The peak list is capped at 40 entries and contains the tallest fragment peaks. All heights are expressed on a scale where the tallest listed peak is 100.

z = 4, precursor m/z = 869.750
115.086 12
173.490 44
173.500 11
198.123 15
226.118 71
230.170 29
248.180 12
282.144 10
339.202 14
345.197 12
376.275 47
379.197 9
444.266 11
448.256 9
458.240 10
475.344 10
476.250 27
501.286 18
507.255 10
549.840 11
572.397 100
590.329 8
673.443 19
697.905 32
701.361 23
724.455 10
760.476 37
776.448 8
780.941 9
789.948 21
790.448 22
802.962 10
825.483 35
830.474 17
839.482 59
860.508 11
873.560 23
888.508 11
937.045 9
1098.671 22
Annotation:
376.275: y1 +K(+229.16)
475.344: y2 +V
572.397: y3 +P
673.443: y4 +T
760.476: y5 +S
873.560: y6 +I
1098.671: y8 +PQ
549.840: y8(2+)
802.962: y13(2+)
345.197: b1 +(+229.16)-D
444.266: b2 +V
501.286: b3 +G
697.905: b10(2+)
789.948: b12(2+) +PS
839.482: b13(2+) +V
780.941: b12-H2O(2+)
830.474: b13-H2O(2+)
198.123: int PQ-CO
226.118: int PQ
282.144: int PPS
339.202: int PQI
379.197: int PPSP
476.250: int PPPPS
507.255: int PPSPQ
230.170: intact tag
790.448: b12(2+) isotope
Likeliest peptide: (+229.16)-DVGPPSPASK(+229.16)PSVPPPPSPQPQISTPVK(+229.16)
Match probability: 99%
Also possible: nothing close
Calculated mass: 3474.9695 Da; Backbone bonds with an ion: 14 of 27; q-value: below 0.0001; Precursor neutral mass: 3474.971 Da; Stretches of unproven order: P4-K10, P11-S12, P16-Q20, P21-Q22

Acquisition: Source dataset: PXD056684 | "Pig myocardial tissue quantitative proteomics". The sample analysed here came from Sus scrofa domesticus. Recorded for this sample: strain: Large White; material: myocardial tissue. Protease for the digest: trypsin. Setup: Orbitrap Fusion, HCD.